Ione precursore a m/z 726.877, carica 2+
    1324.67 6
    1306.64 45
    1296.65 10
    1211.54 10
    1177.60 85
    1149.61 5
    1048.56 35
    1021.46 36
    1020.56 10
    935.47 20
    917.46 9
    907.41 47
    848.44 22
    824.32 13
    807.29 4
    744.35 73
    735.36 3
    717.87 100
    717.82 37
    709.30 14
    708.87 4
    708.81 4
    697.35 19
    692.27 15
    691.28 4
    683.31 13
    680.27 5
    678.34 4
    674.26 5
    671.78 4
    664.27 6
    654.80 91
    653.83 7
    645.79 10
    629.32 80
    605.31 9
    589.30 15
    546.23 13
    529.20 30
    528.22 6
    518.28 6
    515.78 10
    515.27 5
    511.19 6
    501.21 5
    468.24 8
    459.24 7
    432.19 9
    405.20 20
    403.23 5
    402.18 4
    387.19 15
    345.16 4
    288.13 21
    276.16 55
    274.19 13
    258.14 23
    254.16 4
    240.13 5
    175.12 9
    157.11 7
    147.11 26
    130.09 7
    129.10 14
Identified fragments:
y1-H2O 129.10
y1-NH3 130.09
y1 147.11
b2 254.16
y2-H2O 258.14
y2 276.16
y3-H2O 387.19
y3 405.20
b8-H2O 2+ 459.24
b8 2+ 468.24
b4 515.27
b9-H2O 2+ 515.78
y4 518.28
b10 2+ 589.30
y5 605.31
b11 2+ 653.83
b5 678.34
p-H2O 2+ 717.87
b6 735.36
b7 848.44
b8-H2O 917.46
b8 935.47
a9 1020.56
b9 1048.56
a10 1149.61
b10 1177.60
y11 1296.65
b11 1306.64
Proposed peptide: RPFNYGLSIEEK
Assignment confidence: very strong
Competing matches: nothing close
Mods: none | Formula: C66H101N17O20 | Monoisotopic mass: 1451.7409 Da | Share of listed intensity explained: 48% | Residues the ladder does not order: F3-N4

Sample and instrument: Fragmentation: HCD. Sample: chemically synthesised peptides.